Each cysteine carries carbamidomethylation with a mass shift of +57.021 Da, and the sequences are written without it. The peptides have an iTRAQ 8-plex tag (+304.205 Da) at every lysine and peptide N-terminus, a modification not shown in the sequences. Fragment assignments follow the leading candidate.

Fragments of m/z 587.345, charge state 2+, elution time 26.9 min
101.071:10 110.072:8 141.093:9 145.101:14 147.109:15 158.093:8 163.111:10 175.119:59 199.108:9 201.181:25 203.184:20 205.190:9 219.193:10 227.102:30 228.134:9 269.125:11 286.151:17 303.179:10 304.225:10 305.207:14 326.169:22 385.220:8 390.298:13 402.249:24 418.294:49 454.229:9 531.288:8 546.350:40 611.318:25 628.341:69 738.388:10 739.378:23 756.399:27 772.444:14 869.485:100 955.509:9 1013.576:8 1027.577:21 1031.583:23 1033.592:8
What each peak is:
* 175.119 = y(1) +R
* 303.179 = y(2) +Q
* 402.249 = y(3) +V
* 531.288 = y(4) +E
* 628.341 = y(5) +P
* 756.399 = y(6) +Q
* 418.294 = b(1) +L
* 546.350 = b(2) +Q
* 772.444 = b(4) +PE
* 158.093 = y(1)-NH3
* 286.151 = y(2)-NH3
* 385.220 = y(3)-NH3
* 611.318 = y(5)-NH3
* 738.388 = y(6)-H2O
* 739.378 = y(6)-NH3
* 390.298 = a(1)
* 199.108 = internal-PE-CO
* 227.102 = internal-PE
* 228.134 = internal-VQ
* 326.169 = internal-PEV
* 454.229 = internal-QPEV
* 101.071 = immonium Q
Likeliest peptide: LQPEVQR, secure
Calculated monoisotopic mass: 1172.6820 Da; Bond coverage: 6 of 6; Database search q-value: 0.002; Residues the ladder does not order: none

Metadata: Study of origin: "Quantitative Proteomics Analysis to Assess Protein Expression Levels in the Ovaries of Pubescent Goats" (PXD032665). Source species: Capra hircus. The sample: strain: Anhui white goat; material: ovary; itraq mix: prepubertal and pubertal ovaries. Enzyme used for proteolysis: trypsin. Data acquired on Q Exactive HF.